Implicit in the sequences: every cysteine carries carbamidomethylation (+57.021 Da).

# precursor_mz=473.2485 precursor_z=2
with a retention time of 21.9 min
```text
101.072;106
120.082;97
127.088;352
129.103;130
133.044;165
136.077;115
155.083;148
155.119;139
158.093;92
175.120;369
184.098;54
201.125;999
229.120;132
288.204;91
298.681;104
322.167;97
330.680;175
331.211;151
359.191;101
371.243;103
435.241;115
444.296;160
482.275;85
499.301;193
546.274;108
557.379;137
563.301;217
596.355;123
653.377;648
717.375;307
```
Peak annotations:
* 175.12 = y(1) +R
* 288.20 = y(2) +L
* 435.24 = y(3) +M[Oxidation]
* 563.30 = y(4) +Q
* 330.68 = y(5)++ +P
* 717.38 = y(6) +G
* 359.19 = y(6)++
* 229.12 = b(2) +DL
* 158.09 = y(1)-NH3
* 371.24 = y(3)-CH4SO
* 499.30 = y(4)-CH4SO
* 546.27 = y(4)-NH3
* 596.36 = y(5)-CH4SO
* 298.68 = y(5)-CH4SO++
* 322.17 = y(5)-NH3++
* 653.38 = y(6)-CH4SO
* 201.13 = a(2)
* 127.09 = int. GP-CO
* 155.08 = int. GP
* 101.07 = imm Q
Proposed peptide: DLGPQM[Oxidation]LR
Conf.: 0.98
Elemental formula: C39H68N12O13S
Calculated mass: 944.4750 Da
Precursor mass error: +7.9 ppm
Species: Homo sapiens
Specificity: one end was not made by the enzyme
Stretches of unproven order: D1-L2

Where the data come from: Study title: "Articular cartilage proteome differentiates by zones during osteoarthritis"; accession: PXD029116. Biological source: Homo sapiens. Sample details: material: articular cartilage; extract: middle zone. The enzyme used for digestion was trypsin. Mass spectrometer used: Q Exactive.